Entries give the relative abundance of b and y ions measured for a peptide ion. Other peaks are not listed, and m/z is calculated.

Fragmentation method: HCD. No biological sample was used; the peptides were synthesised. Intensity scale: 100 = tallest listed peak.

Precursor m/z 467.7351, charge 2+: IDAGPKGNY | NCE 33
182.081; 68% <y1>
229.118; 99% <b2>
300.155; 8% <b3>
357.177; 6% <b4>
481.241; 12% <y4>
578.293; 56% <y5>
635.315; 61% <y6>
639.346; 6% <b7>
706.352; 100% <y7>
753.389; 16% <b8>
821.379; 84% <y8>

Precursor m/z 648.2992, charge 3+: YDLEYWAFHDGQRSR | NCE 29
279.098; 37% <b2>
302.170; 7% <y5++>
392.182; 11% <b3>
428.213; 4% <y7++>
501.747; 12% <y8++>
521.224; 9% <b4>
537.265; 32% <y9++>
603.332; 15% <y5>
630.305; 63% <y10++>
711.837; 100% <y11++>
776.358; 77% <y12++>
832.900; 84% <y13++>
890.414; 55% <y14++>

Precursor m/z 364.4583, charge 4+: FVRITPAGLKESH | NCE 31
156.077; 87% <y1>
202.126; 12% <b3++>
243.109; 50% <y2>
247.144; 5% <b2>
250.627; 10% <y4++>
258.668; 2% <b4++>
280.152; 11% <y8+++>
307.169; 12% <y5++>
309.192; 5% <b5++>
335.680; 25% <y6++>
357.719; 3% <b6++>
371.198; 31% <y7++>
372.151; 36% <y3>
393.237; 1% <b7++>
403.245; 50% <b3>
403.563; 29% <y11+++>
419.725; 68% <y8++>
421.748; 1% <b8++>
436.586; 100% <y12+++>
470.248; 4% <y9++>
500.246; 52% <y4>
516.329; 18% <b4>
613.330; 11% <y5>
617.377; 13% <b5>
670.352; 44% <y6>
741.389; 33% <y7>
838.442; 4% <y8>
842.488; 5% <b8>

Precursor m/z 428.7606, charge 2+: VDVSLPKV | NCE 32
118.086; 1% <y1>
215.103; 32% <b2>
246.181; 12% <y2>
314.171; 3% <b3>
343.234; 100% <y3>
456.318; 10% <y4>
543.350; 22% <y5>
642.419; 18% <y6>
739.435; 2% <b7>
757.445; 26% <y7>